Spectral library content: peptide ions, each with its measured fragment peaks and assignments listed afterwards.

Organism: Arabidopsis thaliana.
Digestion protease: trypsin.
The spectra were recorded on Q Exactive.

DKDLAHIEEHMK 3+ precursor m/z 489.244
- 120.082/1000
- 121.077/22
- 129.103/534 "y1-H2O+"
- 130.087/131 "y1-NH3+"
- 147.114/235 "y1+"
- 175.120/71
- 184.110/23
- 199.110/23
- 201.125/74
- 209.094/74
- 215.140/24
- 226.120/72 "b2-H2O+"
- 228.135/58
- 229.119/67
- 244.132/25 "b2+"
- 248.162/24
- 249.125/23
- 251.122/21
- 267.115/25
- 267.151/298
- 278.155/101 "y2+"
- 296.149/25
- 313.225/53
- 314.229/76
- 318.224/23
- 326.676/27
- 359.160/54 "b3+"
- 369.228/53
- 375.244/24
- 378.145/22 "internal EEH-H2O"
- 393.696/21 "y6++"
- 396.156/24 "internal EEH"
- 415.215/29 "y3+"
- 437.218/67 "internal DLAH"
- 462.226/96 "y7++"
- 464.258/23
- 473.230/61
- 497.745/68 "y8++"
- 509.239/28 "internal HIEE"
- 526.252/25 "b9++"
- 543.275/28 "b5+"
- 544.263/55 "y4+"
- 550.288/86
- 551.292/105
- 554.284/25 "y9++"
- 580.792/29
- 594.790/22 "b10++"
- 611.805/128 "y10++"
- 646.304/27
- 655.299/23 "y5-H2O+"
- 662.326/75 "b6-H2O+"
- 663.320/120 "b6-NH3+"
- 664.312/26
- 673.302/154 "y5+"
- 679.330/97
- 680.335/284 "b6+"
- 681.336/311
- 786.388/154 "y6+"
- 808.387/52
- 827.401/57
- 828.406/184
- 923.443/24 "y7+"
- 945.449/22
- 1051.504/23 "b9+"
Chance of being right: 99%

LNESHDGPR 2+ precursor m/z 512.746
- 129.067/49
- 129.103/468
- 130.088/123
- 136.077/99
- 147.077/97
- 147.114/179
- 156.078/304
- 158.094/131 "y1-NH3+"
- 175.120/950 "y1+"
- 183.114/225
- 199.074/55
- 201.125/452
- 211.110/139 "b2-NH3+"
- 228.135/299 "b2+"
- 229.119/184
- 240.137/131
- 241.084/52
- 244.095/171 "internal NE"
- 252.149/118
- 253.095/98 "internal HD"
- 258.147/93
- 272.173/56 "y2+"
- 291.146/111 "y5++"
- 295.151/229
- 301.672/51
- 303.180/52
- 329.194/1000 "y3+"
- 334.663/101 "y6++"
- 338.185/127
- 339.207/64
- 363.190/55
- 366.194/217
- 390.176/174 "y7-H2O++"
- 423.708/237
- 429.872/51
- 439.182/51
- 444.220/190 "y4+"
- 447.694/128 "y8-NH3++"
- 448.225/147
- 456.208/342 "y8++"
- 456.273/67
- 461.696/110
- 468.269/240
- 472.890/138
- 473.222/129
- 481.221/186
- 481.729/110
- 495.276/184
- 504.239/141 "parent-NH3++"
- 545.273/134
- 581.282/298 "y5+"
- 588.788/344
- 644.309/171
- 653.310/353
- 668.314/527 "y6+"
- 708.827/119
- 709.327/134
- 717.831/268
- 720.349/119
- 731.388/60
- 797.358/411 "y7+"
- 911.392/303 "y8+"
- 912.409/116
- 922.369/205
Chance of being right: 99%

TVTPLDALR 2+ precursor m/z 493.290
- 120.082/237
- 129.103/209
- 130.087/62
- 136.076/110
- 147.113/106
- 158.094/41 "y1-NH3+"
- 162.102/31
- 171.112/43 "internal TP-CO"
- 173.113/47
- 173.129/1000 "a2+"
- 175.120/233 "y1+"
- 183.114/112 "b2-H2O+"
- 183.150/117 "internal PL-CO"
- 197.129/39
- 199.109/51 "internal TP"
- 199.181/34
- 201.124/730 "b2+"
- 211.108/36
- 211.145/58 "internal PL"
- 221.104/33
- 227.103/42
- 229.119/110 "internal LD"
- 240.135/50
- 249.099/36
- 258.146/31
- 267.110/119
- 288.204/42 "y2+"
- 302.174/44 "b3+"
- 329.711/158
- 342.707/308 "y6++"
- 356.145/44
- 359.241/143 "y3+"
- 364.709/171
- 378.143/48
- 381.215/33 "b4-H2O+"
- 399.226/43 "b4+"
- 424.147/45
- 445.276/40
- 469.224/32
- 474.270/302 "y4+"
- 561.372/33
- 582.304/34
- 587.353/278 "y5+"
- 631.357/53
- 658.417/351
- 684.409/763 "y6+"
- 728.414/325
- 741.429/190
- 757.463/34
- 785.455/525 "y7+"
Chance of being right: 99%

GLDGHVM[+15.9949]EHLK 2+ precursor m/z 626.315
- 129.103/391 "y1-H2O+"
- 130.087/269 "y1-NH3+"
- 143.119/1000 "a2+"
- 147.114/487 "y1+"
- 150.067/159
- 167.093/88 "internal GH-CO"
- 171.114/364 "b2+"
- 195.089/191 "internal GH"
- 242.188/95 "y2-H2O+"
- 251.150/136 "internal HL"
- 260.198/478 "y2+"
- 286.142/103 "b3+"
- 310.117/182 "internal DGH"
- 397.258/255 "y3+"
- 414.152/66
- 423.237/167 "y7-CH4SO++"
- 450.722/191
- 451.746/152 "y8-CH4SO++"
- 452.227/430 "a5+"
- 455.238/221 "y7++"
- 464.721/193
- 473.715/57
- 480.224/409 "b5+"
- 482.722/486
- 483.747/269 "y8++"
- 496.719/408 "b9++"
- 507.264/89
- 508.291/90 "y4-H2O+"
- 509.266/186 "y9-CH4SO++"
- 526.299/164 "y4+"
- 532.252/109 "y9-H2O++"
- 539.262/125
- 541.262/185 "y9++"
- 551.295/362 "a6+"
- 579.294/339 "b6+"
- 585.309/145
- 594.316/653 "parent-CH4SO++"
- 609.344/353 "y5-CH4SO+"
- 610.336/129
- 617.308/103 "parent-H2O++"
- 662.322/115
- 673.339/371 "y5+"
- 708.409/457 "y6-CH4SO+"
- 726.325/104 "b7+"
- 763.363/58
- 772.406/363 "y6+"
- 773.396/139
- 791.373/202 "b8-CH4SO+"
- 822.321/103
- 845.457/107
- 855.374/206 "b8+"
- 900.434/141
- 902.483/143
- 909.466/56 "y7+"
- 928.435/265 "b9-CH4SO+"
- 929.427/104
- 964.429/89
- 966.477/124
- 992.434/183 "b9+"
- 993.425/104
- 1017.523/263 "y9-CH4SO+"
- 1018.512/149
- 1041.512/99 "b10-CH4SO+"
- 1081.517/165 "y9+"
Chance of being right: 99%

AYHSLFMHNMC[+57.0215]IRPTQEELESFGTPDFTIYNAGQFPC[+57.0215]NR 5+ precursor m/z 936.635
- 120.082/548 "imm(F)"
- 136.077/196 "imm(Y)"
- 175.120/61 "y1+"
- 185.093/56 "internal PD-CO"
- 186.089/78 "internal NA"
- 207.114/85 "a2+"
- 213.088/281 "internal PD"
- 235.110/59 "b2+"
- 278.116/93 "internal YN"
- 290.152/103
- 332.162/79
- 360.157/119 "internal PDF"
- 372.170/115 "b3+"
- 443.195/382
- 449.196/61 "y3+"
- 459.205/57 "b4+"
- 461.204/146 "internal TPDF"
- 529.219/81 "y4-NH3+"
- 546.248/1000 "y4+"
- 693.318/445 "y5+"
- 719.355/60 "b6+"
- 749.343/246 "b18+++"
- 769.602/58
- 787.036/106 "b19+++"
- 821.383/125 "y6+"
- 827.380/100
- 830.039/134 "b20+++"
- 850.392/74 "b7+"
- 853.066/164
- 859.058/69 "b21+++"
- 859.404/120
- 859.727/67
- 861.376/64 "y7-NH3+"
- 878.400/682 "y7+"
- 922.436/85
- 949.436/304 "y8+"
- 987.446/72 "b8+"
- 1058.977/76 "b17++"
- 1059.490/126
- 1063.483/365 "y9+"
- 1102.499/109
- 1123.512/278 "b18++"
- 1180.055/210 "b19++"
- 1209.510/95 "y10-NH3+"
- 1226.545/480 "y10+"
- 1244.573/252 "b20++"
- 1270.573/65
- 1279.091/212 "b21-H2O++"
- 1288.082/128 "b21++"
- 1293.618/70
- 1294.628/159
- 1339.620/131 "y11+"
- 1353.113/69 "b22-NH3++"
- 1361.620/74 "b22++"
- 1362.608/77
- 1381.645/97
- 1390.134/98 "b23++"
- 1419.150/92
- 1431.658/101 "b24-H2O++"
- 1432.140/207 "b24-NH3++"
- 1440.647/159 "b24++"
- 1441.093/182
- 1441.658/196
- 1468.685/85
Chance of being right: 99%